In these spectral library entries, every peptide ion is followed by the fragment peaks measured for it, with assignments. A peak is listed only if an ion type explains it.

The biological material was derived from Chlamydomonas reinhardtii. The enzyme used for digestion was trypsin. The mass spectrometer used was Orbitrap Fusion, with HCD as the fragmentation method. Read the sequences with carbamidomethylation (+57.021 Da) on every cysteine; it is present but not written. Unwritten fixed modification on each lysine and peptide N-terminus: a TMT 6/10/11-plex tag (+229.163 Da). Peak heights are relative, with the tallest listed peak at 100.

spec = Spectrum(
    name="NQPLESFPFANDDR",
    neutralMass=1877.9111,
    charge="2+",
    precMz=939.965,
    productMz=[120.081,175.120,230.170,290.146,344.213,444.279,472.271,682.401,811.457,834.378,898.486,931.454,981.439,1017.551,1027.531,1045.551,1068.471,1289.678,1407.651,1589.755],
    intensity=[6,60,100,43,48,24,63,20,35,42,24,46,16,16,14,25,19,13,54,12],
    ann=["imm. F","y1","intact tag","y2","b1","a2","b2","b4","b5","y7","b6","parent-NH3²⁺","y8","a7","b7-H2O","b7","y9","b9","y12","b12"]
)
ID confidence: very strong, 99%

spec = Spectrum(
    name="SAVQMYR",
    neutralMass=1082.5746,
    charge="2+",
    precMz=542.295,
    productMz=[136.076,158.092,175.119,230.171,317.203,321.155,388.240,487.309,533.287,615.367,718.408,746.409,767.390,909.465],
    intensity=[42,19,92,65,10,26,18,34,32,100,11,60,18,30],
    ann=["imm. Y","y1-NH3","y1","intact tag","b1","y2-NH3","b2","b3","parent-H2O²⁺","b4","a5","b5","y6","b6"]
)
ID confidence: strong, 95%

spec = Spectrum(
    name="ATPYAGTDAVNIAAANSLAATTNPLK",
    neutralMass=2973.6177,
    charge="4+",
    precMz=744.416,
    productMz=[136.076,212.104,228.133,230.113,230.170,293.711,345.140,350.731,376.277,402.253,489.359,586.414,662.371,700.458,733.410,784.469,790.430,801.503,873.460,891.483,902.550,949.563,973.585,1006.510,1044.625,1077.552,1176.614],
    intensity=[24,11,9,8,35,11,8,10,74,11,21,100,39,64,41,17,24,21,14,14,23,7,29,23,22,33,16],
    ann=["imm. Y","NP internal","NI internal","AGT internal","intact tag","y3²⁺","AGTD internal","y4²⁺","y1","b2","y2","y3","b4","y4","b5","y5-NH3","b6","y5","b7-H2O","b7","y6","y17²⁺","y7","b8","y8","b9","b10"]
)
ID confidence: very strong, 99%

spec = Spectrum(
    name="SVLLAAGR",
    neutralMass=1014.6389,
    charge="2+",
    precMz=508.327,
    productMz=[112.087,158.093,175.119,215.114,230.171,232.141,286.151,289.208,298.214,303.178,317.202,357.189,374.214,388.276,416.271,487.302,499.327,501.360,529.356,583.358,600.384,642.441,685.483,699.453,713.477,784.515,841.534],
    intensity=[10,28,46,31,42,5,23,11,3,8,30,6,16,12,33,23,27,5,71,2,36,95,3,34,100,47,34],
    ann=["imm. R-NH3","y1-NH3","y1","y2-NH3","intact tag","y2","y3-NH3","a1","LLA internal","y3","b1","y4-NH3","y4","a2","b2","y5","parent-H2O²⁺","a3","b3","y6-NH3","y6","b4","a5","y7","b5","b6","b7"]
)
ID confidence: very strong, 99%

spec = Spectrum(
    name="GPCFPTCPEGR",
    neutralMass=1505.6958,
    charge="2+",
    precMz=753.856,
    productMz=[112.087,120.081,133.043,157.108,158.093,175.119,181.098,199.108,215.114,227.103,230.097,230.171,232.141,258.091,259.197,284.125,287.192,341.128,346.176,359.138,384.247,387.133,441.210,458.237,516.286,544.276,585.238,601.241,610.763,618.266,663.350,691.345,719.316,744.851,745.351,763.294,788.392,798.363,799.344,816.369,861.455,871.438,889.447,963.439,1021.483,1031.467,1049.477,1123.468,1203.505,1220.521,1275.574],
    intensity=[7,4,9,3,7,26,3,9,9,13,3,72,74,11,15,4,55,4,4,6,3,6,38,30,13,38,5,8,6,12,60,100,8,21,28,4,4,3,16,97,10,11,35,27,36,7,55,11,3,52,34],
    ann=["imm. R-NH3","imm. F","imm. C(cam)","y1-H2O","y1-NH3","y1","PT-H2O internal","PT internal","y2-NH3","PE internal","PC-CO internal","intact tag","y2","PC internal","a1","PEG internal","b1","PTC-H2O internal","FPT internal","PTC internal","b2","CPE internal","y4-NH3","y4","a3","b3","PTCPE internal","y5-NH3","y10²⁺","y5","a4","b4","y6","parent-H2O²⁺","parent-H2O²⁺ 13C","PCFPTC internal","b5","y7-H2O","y7-NH3","y7","a6","b6-H2O","b6","y8","a7","b7-H2O","b7","y9","y10-NH3","y10","b9"]
)
ID confidence: very strong, 99%